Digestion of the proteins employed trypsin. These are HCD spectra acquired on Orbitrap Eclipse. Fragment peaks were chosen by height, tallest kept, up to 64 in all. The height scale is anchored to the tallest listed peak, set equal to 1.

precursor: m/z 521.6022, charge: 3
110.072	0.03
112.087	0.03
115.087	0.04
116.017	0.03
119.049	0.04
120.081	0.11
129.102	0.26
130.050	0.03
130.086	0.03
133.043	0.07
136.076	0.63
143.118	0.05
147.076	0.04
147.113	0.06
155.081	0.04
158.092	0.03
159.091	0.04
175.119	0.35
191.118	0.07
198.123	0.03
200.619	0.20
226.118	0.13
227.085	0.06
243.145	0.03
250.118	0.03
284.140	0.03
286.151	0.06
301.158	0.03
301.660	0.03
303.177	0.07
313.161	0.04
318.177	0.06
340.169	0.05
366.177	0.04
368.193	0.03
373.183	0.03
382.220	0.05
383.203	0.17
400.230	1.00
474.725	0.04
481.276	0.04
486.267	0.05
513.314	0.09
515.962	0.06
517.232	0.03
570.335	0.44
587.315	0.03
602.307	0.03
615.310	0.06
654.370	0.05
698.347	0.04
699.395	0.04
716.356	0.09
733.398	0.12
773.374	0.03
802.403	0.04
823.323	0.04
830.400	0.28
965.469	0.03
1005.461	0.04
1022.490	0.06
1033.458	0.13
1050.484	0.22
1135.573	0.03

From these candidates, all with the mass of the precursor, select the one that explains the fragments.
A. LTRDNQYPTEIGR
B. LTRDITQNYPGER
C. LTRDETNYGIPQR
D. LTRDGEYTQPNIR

C = LTRDETNYGIPQR. Matched b and y ions: 2 for A, 2 for B, 12 for C and 2 for D.

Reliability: very high
Peak annotations: [(400.230, "y3"), (136.076, "immonium Y"), (570.335, "y5"), (175.119, "y1"), (830.400, "b7"), (1050.484, "b9"), (200.619, "y3^2"), (383.203, "y3-17"), (1033.458, "b9-17"), (226.118, "PQ internal"), (733.398, "y6"), (716.356, "b6"), (513.314, "y4"), (303.177, "y2"), (1022.490, "a9"), (615.310, "b5"), (286.151, "y2-17"), (486.267, "b4"), (382.220, "y3-18"), (802.403, "a7"), (698.347, "b6-18"), (587.315, "a5"), (112.087, "immonium R-17"), (158.092, "y1-17"), (517.232, "b9-17^2"), (198.123, "PQ-28 internal"), (373.183, "TRD internal")]